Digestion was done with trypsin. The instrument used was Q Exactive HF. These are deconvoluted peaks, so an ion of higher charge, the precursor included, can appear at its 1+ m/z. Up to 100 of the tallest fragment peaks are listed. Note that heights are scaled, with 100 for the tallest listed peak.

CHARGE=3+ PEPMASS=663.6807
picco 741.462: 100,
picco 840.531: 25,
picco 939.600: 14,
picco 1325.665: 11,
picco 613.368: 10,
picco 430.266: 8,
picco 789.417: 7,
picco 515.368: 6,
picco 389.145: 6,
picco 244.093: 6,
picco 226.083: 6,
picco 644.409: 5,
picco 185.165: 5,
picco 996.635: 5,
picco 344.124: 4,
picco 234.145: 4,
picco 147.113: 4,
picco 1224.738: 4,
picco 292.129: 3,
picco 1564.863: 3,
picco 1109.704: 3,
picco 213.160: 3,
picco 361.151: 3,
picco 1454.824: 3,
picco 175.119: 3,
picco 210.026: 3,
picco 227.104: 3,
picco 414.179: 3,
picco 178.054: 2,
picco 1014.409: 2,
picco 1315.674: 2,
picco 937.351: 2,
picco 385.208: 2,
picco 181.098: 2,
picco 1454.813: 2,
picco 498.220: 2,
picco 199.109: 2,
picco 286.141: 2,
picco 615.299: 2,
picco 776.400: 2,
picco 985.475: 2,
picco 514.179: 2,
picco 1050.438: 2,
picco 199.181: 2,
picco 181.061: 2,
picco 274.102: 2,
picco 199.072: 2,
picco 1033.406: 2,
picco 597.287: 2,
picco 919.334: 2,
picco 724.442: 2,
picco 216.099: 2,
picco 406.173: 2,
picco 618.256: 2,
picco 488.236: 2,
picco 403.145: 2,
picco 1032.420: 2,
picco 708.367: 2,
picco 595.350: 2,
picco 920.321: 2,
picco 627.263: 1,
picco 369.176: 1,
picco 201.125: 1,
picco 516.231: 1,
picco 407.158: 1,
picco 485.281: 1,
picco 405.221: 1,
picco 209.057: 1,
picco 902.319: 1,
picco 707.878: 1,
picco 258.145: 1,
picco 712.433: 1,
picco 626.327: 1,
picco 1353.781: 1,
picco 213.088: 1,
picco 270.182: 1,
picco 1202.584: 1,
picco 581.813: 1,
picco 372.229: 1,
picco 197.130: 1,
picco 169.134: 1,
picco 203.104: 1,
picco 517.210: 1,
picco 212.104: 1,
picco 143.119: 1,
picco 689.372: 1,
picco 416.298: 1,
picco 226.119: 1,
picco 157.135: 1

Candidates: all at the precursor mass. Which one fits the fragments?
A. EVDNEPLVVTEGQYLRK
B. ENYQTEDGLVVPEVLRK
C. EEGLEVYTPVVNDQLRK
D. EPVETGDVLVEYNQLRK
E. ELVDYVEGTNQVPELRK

B

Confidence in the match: firm, 99%
Labelled peaks:
741.462	y6
840.531	y7
939.600	y8
515.368	y4
389.145	b3-H2O
244.093	b2
226.083	b2-H2O
644.409	y5
185.165	internal-LV-CO
147.113	y1
1224.738	y11
292.129	internal-YQ
1564.863	y14-H2O
1109.704	y10
213.160	internal-LV
1454.824	y13
227.104	internal-PE
937.351	b8
385.208	internal-DGLV
199.109	internal-PE-CO
286.141	internal-DGL
1050.438	b9
1033.406	b9-NH3
724.442	y6-NH3
216.099	a2
406.173	internal-NYQ
618.256	b5-H2O
403.145	internal-TEDG
1032.420	b9-H2O
920.321	b8-NH3
407.158	b3
1353.781	y12
270.182	internal-GLV
197.130	internal-VP
169.134	internal-VP-CO
517.210	b4-H2O
416.298	y3